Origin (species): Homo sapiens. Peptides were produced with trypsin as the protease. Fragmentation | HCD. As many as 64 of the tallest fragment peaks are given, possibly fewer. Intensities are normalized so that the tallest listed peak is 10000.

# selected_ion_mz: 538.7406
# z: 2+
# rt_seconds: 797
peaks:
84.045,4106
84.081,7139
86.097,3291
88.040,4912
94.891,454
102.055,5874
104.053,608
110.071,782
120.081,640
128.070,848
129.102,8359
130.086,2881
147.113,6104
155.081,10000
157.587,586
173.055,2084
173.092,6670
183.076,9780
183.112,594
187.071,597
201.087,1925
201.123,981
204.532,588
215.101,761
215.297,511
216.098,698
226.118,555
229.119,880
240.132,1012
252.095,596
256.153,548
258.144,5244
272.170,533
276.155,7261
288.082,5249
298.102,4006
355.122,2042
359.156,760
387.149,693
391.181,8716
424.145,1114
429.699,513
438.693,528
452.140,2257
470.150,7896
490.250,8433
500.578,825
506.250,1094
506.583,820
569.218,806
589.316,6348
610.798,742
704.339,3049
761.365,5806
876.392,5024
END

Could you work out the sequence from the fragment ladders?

The precursor at m/z 538.7406, charge 2+, has a neutral mass of 1075.467 Da.

y series, read from the C-terminus, starting from water plus a proton (19.018):
y1 147.113: +128.095 = K
y2 276.155: +129.042 = E
y3 391.181: +115.026 = maybe D
y4 490.250: +99.069 = V
y5 589.316: +99.066 = V
y6 704.339: +115.023 = D
y7 761.365: +57.026 = G
y8 876.392: +115.027 = D
Taking the last y ion from MH+ leaves 200.08 = possibly A + E

From these steps alone: [200.08]DGDVV[115.026]EK.

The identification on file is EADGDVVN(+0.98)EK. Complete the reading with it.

Gap 200.08 -> EA (200.080)
Gap 115.026 -> N(+0.98) (115.027)
Calculated mass 1075.467 Da; observed 1075.467 Da.

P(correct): 99%
Annotation:
immonium E-H2O: 84.045
immonium K-NH3: 84.081
immonium D: 88.040
a1: 102.055
y1-H2O: 129.102
y1-NH3: 130.086
y1: 147.113
internal DG: 173.055
a2: 173.092
b2-H2O: 183.076
internal AD: 187.071
b2: 201.087
internal DV: 215.101
y2-H2O: 258.144
y2: 276.155
internal DGD: 288.082
b3-H2O: 298.102
b4-H2O: 355.122
internal DGDV: 387.149
y3: 391.181
y8-H2O 2+: 429.699
y8 2+: 438.693
b5-H2O: 470.150
y4: 490.250
b6-H2O: 569.218
y5: 589.316
y6: 704.339
y7: 761.365
y8: 876.392